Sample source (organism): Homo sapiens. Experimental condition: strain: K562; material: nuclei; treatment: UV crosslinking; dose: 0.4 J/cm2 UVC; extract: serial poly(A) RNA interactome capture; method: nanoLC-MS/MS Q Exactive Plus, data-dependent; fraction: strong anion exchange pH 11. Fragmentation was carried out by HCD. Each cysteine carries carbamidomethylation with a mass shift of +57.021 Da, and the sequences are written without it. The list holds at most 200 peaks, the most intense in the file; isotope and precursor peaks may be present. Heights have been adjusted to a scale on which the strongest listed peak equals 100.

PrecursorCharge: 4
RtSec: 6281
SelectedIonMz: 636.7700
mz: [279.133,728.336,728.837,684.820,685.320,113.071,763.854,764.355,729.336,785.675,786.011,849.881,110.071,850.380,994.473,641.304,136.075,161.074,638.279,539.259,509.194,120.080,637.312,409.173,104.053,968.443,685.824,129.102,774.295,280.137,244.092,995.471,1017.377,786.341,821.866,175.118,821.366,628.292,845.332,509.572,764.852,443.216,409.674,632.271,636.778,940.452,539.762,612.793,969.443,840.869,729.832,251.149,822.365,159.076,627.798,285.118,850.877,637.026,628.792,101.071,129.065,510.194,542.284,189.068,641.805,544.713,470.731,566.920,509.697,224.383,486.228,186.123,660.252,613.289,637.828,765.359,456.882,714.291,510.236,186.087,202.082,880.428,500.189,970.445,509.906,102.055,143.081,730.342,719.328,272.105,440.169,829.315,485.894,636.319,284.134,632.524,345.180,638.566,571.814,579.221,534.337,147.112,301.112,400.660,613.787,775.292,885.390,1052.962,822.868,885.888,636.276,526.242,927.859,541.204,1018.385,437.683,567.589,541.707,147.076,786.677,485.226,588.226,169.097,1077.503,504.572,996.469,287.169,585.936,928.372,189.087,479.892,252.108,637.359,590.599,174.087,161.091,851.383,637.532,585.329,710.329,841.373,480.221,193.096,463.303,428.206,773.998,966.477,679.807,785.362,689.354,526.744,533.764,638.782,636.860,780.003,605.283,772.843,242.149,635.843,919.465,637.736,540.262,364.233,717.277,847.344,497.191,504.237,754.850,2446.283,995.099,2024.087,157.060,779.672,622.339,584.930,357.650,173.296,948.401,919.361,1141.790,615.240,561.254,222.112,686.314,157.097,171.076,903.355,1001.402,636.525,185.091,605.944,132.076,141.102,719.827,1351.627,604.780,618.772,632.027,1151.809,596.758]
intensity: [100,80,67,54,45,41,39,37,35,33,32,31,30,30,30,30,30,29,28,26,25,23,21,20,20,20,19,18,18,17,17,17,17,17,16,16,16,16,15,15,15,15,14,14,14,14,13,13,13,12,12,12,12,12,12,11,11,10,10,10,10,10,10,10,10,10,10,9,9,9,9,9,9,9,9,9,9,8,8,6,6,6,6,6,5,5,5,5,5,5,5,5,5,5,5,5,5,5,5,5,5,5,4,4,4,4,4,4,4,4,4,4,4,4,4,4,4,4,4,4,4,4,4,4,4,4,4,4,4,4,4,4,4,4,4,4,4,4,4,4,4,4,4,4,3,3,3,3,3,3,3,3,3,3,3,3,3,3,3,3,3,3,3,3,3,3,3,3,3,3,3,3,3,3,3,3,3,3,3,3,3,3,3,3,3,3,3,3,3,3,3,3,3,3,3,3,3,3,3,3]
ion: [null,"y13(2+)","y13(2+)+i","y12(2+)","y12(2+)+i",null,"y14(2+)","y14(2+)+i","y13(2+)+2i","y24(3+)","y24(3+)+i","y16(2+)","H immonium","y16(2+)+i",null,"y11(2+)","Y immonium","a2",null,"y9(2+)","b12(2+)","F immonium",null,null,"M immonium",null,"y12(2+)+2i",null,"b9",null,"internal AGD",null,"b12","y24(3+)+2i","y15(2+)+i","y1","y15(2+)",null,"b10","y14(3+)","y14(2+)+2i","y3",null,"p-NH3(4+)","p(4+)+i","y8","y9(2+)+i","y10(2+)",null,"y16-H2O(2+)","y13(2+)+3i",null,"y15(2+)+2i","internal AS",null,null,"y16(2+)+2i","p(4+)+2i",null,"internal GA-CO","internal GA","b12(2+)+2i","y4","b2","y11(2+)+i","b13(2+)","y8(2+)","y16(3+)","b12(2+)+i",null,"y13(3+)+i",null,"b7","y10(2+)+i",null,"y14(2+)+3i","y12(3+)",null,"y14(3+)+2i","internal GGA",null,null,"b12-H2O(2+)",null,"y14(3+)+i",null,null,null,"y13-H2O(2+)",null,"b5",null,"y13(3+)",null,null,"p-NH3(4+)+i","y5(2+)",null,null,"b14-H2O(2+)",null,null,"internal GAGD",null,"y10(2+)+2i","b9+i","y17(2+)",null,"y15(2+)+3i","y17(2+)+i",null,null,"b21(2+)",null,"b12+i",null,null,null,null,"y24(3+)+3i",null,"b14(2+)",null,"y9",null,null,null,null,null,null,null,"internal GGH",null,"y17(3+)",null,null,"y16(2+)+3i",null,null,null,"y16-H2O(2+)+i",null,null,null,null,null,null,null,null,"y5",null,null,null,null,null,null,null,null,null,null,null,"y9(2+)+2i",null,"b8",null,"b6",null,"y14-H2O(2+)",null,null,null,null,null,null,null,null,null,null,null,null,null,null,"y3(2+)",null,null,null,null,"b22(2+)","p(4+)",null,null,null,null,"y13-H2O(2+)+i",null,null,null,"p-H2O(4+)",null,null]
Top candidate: GMGGHGYGGAGDASSGFHGGHFVHMR picked at isotope +1 (90%)
Molecular formula: C108H151N37O32S2; Bonds covered: 19 of 25; Order not fixed by the main ion series: G1-M2, G3-H5, G19-H21, H24-M25